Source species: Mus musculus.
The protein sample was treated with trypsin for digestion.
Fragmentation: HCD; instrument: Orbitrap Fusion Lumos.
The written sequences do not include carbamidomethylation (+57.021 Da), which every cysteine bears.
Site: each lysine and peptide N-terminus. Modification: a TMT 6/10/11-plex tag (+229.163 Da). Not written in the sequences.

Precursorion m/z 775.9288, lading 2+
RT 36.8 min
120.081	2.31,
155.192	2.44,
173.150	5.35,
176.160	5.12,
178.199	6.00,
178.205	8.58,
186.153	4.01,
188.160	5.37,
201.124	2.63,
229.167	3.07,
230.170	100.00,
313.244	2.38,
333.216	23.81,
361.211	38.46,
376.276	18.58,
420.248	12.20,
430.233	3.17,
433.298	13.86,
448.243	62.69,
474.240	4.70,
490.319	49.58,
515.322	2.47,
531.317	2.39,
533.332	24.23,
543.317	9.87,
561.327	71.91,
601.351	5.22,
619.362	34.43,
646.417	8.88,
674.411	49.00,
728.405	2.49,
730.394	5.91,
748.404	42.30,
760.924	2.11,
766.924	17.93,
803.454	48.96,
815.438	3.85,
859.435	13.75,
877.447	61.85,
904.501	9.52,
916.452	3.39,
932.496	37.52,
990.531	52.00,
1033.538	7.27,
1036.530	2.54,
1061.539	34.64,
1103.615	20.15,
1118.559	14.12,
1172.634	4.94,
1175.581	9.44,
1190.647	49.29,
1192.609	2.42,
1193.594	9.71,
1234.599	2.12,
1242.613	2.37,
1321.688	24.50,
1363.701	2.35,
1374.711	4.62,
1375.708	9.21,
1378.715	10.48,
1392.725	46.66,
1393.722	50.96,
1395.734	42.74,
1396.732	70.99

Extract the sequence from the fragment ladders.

In neutral form, the 2+ precursor at m/z 775.9288 has a mass of 1549.843 Da.

y ladder (C-terminus first), start = water + proton (19.018):
y1 376.276: +357.258 = K(+229.16)
y2 433.298: +57.022 = G
y3 490.319: +57.021 = G
y4 619.362: +129.043 = E
y5 748.404: +129.042 = E
y6 877.447: +129.043 = E
y7 990.531: +113.084 = L/I
y8 1103.615: +113.084 = L/I
y9 1190.647: +87.032 = S
MH+ minus the last y ion: 360.20 = M with the terminal +229.16

With a proton (1.007) as the starting point, the b ladder from the N-terminus reads:
b1 361.211: +360.204 = M with the terminal +229.16
b2 448.243: +87.032 = S
b3 561.327: +113.084 = L/I
b4 674.411: +113.084 = L/I
b5 803.454: +129.043 = E
b6 932.496: +129.042 = E
b7 1061.539: +129.043 = E
b8 1118.559: +57.020 = G
b9 1175.581: +57.022 = G
Between the last b ion and the whole peptide (MH+ - H2O): 357.26 = K(+229.16)

The peptide that matches is MSLIEEEGGK, with a calculated mass of 1549.843 Da. Caveat: nothing in these steps tells L from I.

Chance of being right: 0.99
Annotation: 201.124 int. SL, 230.170 tag ion, 333.216 a1, 361.211 b1, 376.276 y1, 420.248 a2, 430.233 b2-H2O, 433.298 y2, 448.243 b2, 490.319 y3, 533.332 a3, 543.317 b3-H2O, 561.327 b3, 601.351 y4-H2O, 619.362 y4, 646.417 a4, 674.411 b4, 730.394 y5-H2O, 748.404 y5, 766.924 precursor-H2O++, 803.454 b5, 859.435 y6-H2O, 877.447 y6, 904.501 a6, 932.496 b6, 990.531 y7, 1033.538 a7, 1061.539 b7, 1103.615 y8, 1118.559 b8, 1172.634 y9-H2O, 1175.581 b9, 1190.647 y9